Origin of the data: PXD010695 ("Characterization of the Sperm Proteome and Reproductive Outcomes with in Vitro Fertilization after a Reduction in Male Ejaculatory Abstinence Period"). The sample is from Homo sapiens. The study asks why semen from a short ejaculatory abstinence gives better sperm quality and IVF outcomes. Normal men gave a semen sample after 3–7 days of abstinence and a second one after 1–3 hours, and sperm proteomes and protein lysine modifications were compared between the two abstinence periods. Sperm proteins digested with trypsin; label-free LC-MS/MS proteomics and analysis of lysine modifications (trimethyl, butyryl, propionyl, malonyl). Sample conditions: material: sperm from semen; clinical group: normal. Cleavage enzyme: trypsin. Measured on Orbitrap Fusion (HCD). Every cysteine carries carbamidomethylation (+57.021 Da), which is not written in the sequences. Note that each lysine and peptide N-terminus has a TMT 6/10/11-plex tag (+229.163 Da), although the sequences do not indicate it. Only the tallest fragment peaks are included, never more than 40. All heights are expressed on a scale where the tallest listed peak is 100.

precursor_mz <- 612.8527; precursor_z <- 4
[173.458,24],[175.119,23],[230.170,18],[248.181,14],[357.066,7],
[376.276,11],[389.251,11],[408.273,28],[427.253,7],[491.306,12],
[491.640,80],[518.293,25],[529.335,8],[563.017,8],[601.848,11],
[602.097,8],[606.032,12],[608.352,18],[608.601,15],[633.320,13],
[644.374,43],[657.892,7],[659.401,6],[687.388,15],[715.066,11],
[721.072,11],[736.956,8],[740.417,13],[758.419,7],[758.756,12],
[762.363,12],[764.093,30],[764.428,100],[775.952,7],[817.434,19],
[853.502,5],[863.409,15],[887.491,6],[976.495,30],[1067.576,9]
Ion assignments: b7 3+ = 491.640, b11 3+ = 644.374, y8 = 976.495, b3 2+ = 408.273, y4 = 518.293, y1 = 175.119, y12 2+ = 817.434, p-H2O 4+ = 608.352, tag ion = 230.170, y7 = 863.409, p-NH3 4+ = 608.601, b12 3+ = 687.388, y5 = 633.320, y6 = 762.363, b10 3+ = 606.032, b13 3+ = 721.072, y3 = 389.251, b9 3+ = 563.017, b7 2+ = 736.956, b8 3+ = 529.335
Shortlist:
* IKDKQGDITEDETIR - 99%
Modifications: only the fixed ones
Theoretical neutral mass: 2447.3840 Da
Precursor mass error: -0.9 ppm
Bonds covered: 9 of 14
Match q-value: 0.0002
From protein: Vacuolar protein-sorting-associated protein 36 (VPS36, Q86VN1)
Organism: Homo sapiens
Measured neutral mass: 2447.382 Da
Order not fixed by the main ion series: I1-D3, K4-D7